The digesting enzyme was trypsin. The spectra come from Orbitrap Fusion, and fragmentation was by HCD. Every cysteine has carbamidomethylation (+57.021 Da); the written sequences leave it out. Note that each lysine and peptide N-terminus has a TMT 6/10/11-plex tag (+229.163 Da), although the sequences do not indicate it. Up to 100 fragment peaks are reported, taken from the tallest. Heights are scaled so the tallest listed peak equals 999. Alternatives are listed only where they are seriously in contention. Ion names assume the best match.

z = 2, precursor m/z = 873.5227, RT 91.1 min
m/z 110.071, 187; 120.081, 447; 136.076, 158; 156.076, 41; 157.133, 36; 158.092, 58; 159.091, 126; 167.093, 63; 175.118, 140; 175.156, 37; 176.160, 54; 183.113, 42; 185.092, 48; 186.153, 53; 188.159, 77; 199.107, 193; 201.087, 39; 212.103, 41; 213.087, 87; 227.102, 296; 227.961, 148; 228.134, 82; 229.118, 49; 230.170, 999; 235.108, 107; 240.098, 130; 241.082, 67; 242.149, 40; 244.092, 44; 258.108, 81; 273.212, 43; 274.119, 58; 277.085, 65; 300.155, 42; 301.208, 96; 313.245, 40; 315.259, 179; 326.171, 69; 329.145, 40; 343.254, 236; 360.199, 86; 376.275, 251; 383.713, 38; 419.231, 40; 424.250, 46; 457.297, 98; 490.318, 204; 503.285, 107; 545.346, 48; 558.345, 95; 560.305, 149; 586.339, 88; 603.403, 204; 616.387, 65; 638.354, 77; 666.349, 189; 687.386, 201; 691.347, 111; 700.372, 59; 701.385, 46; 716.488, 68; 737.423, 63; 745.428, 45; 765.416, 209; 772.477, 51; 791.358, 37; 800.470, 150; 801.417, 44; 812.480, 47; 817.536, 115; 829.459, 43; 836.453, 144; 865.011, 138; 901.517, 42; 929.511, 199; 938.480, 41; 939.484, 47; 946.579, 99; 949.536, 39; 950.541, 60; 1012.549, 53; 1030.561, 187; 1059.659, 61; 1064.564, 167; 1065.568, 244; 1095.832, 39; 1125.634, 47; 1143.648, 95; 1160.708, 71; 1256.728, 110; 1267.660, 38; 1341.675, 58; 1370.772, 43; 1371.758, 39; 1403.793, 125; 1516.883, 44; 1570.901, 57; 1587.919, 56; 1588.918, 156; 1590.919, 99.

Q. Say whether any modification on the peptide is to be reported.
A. No modification to report.

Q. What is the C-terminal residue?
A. The residue is lysine (K).

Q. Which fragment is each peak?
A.
* 230.170 = cleaved tag
* 376.275 = y1
* 343.254 = b1
* 603.403 = y3
* 490.318 = y2
* 687.386 = b4
* 929.511 = b6
* 1030.561 = b7
* 315.259 = a1
* 800.470 = b5
* 865.011 = parent-NH3^2
* 1403.793 = y10
* 817.536 = y5
* 1256.728 = b9
* 946.579 = y6
* 457.297 = b2
* 558.345 = a3
* 1143.648 = b8
* 586.339 = b3
* 1160.708 = y8
* 716.488 = y4
* 1059.659 = y7
* 1012.549 = b7-H2O
* 772.477 = a5
* 1125.634 = b8-H2O
* 1370.772 = b10
* 901.517 = a6

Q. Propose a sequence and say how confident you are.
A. {"LNETLETILNK": 0.99}

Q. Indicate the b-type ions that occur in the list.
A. b1, b2, b3, b4, b5, b6, b7, b8, b9 and b10.

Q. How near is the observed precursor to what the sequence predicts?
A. Calculated m/z 873.5243 implies an error of -1.8 ppm.

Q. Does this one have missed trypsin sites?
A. Zero missed sites.

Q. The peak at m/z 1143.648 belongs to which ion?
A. The peak at m/z 1143.648 comes from b8, that is, the first 8 residues (LNETLETI), charge 1+.